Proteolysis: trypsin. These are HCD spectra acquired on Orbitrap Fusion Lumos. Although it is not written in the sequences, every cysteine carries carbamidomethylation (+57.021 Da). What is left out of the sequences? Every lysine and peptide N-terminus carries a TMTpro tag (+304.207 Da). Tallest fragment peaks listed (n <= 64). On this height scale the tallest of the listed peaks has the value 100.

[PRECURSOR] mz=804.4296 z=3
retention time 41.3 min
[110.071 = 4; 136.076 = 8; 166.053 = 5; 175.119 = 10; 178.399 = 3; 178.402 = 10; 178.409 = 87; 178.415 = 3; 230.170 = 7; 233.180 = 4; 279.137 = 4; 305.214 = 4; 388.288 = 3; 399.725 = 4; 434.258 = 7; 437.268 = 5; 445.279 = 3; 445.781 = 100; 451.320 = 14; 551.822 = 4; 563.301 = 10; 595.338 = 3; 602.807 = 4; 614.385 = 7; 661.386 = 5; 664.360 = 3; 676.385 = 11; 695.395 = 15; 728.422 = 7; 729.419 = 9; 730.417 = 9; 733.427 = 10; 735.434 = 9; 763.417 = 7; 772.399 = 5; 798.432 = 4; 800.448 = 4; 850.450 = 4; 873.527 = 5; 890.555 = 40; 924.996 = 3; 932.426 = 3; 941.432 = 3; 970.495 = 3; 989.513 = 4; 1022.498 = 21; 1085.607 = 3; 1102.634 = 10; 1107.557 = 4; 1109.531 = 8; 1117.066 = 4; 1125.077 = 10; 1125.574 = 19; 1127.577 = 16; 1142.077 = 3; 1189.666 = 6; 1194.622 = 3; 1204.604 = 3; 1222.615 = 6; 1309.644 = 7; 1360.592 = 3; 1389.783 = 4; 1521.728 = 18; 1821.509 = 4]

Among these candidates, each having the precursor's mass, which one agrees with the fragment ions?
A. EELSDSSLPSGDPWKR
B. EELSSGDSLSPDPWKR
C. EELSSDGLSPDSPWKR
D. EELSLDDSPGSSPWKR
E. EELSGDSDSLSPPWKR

Answer: B, EELSSGDSLSPDPWKR.

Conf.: very high
Fragment annotation: 445.78 [y4++] | 890.56 [y4+] | 1022.50 [b7+] | 1521.73 [b12+] | 695.40 [y9++] | 676.39 [b3+] | 175.12 [y1+] | 1102.63 [y6+] | 563.30 [b2+] | 1109.53 [b8+] | 763.42 [b4+] | 1309.64 [b10+] | 434.26 [b1+] | 1222.62 [b9+] | 1189.67 [y7+] | 437.27 [y4-NH3++] | 873.53 [y4-NH3+] | 551.82 [y6++] | 305.21 [intact tag] | 798.43 [parent-H2O+++] | 989.51 [y15++] | 1389.78 [y9+] | 850.45 [b5+] | 1204.60 [b9-H2O+] | 925.00 [y14++] | 1085.61 [y6-NH3+] | 1194.62 [a9+] | 595.34 [y7++]